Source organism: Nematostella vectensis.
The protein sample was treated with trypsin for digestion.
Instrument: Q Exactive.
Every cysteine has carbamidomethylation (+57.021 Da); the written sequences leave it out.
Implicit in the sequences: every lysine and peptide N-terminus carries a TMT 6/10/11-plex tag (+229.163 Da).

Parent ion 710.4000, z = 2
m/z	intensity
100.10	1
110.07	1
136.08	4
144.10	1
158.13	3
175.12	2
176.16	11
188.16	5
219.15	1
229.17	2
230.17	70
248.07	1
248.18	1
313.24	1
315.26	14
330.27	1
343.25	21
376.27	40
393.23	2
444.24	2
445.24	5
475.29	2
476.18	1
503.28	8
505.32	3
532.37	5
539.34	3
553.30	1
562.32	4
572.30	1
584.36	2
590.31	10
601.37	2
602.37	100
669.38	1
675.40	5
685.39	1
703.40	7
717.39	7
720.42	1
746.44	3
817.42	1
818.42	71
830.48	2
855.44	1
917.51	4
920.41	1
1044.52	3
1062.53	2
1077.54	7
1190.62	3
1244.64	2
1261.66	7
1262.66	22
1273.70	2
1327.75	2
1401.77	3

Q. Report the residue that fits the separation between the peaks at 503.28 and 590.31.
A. With a residue mass of 87.03, serine (S) matches the gap of 87.03.

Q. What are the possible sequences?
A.
  ICSIDPEK (confident, 99%)

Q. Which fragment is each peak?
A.
- y1 +K, 376.27
- y2 +E, 505.32
- y3 +P, 602.37
- y4 +D, 717.39
- y5 +I, 830.48
- y6 +S, 917.51
- y7 +C, 1077.54
- b1 +I, 343.25
- b2 +C, 503.28
- b3 +S, 590.31
- b4 +I, 703.40
- b5 +D, 818.42
- b7 +PE, 1044.52
- y3-H2O, 584.36
- b3-H2O, 572.30
- b4-H2O, 685.39
- a1, 315.26
- a2, 475.29
- a3, 562.32
- a4, 675.40
- int. CS, 248.07
- int. CSID, 476.18
- cleaved tag, 230.17

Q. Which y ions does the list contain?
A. y1, y2, y3, y4, y5, y6 and y7.

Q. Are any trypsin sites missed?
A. There are none.

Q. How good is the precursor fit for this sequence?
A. The error is +0.7 ppm relative to the theoretical m/z of 710.3995.

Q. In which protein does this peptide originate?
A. UspA domain-containing protein (NEMVEDRAFT_v1g244537, A7SDN9), residues 92 to 99.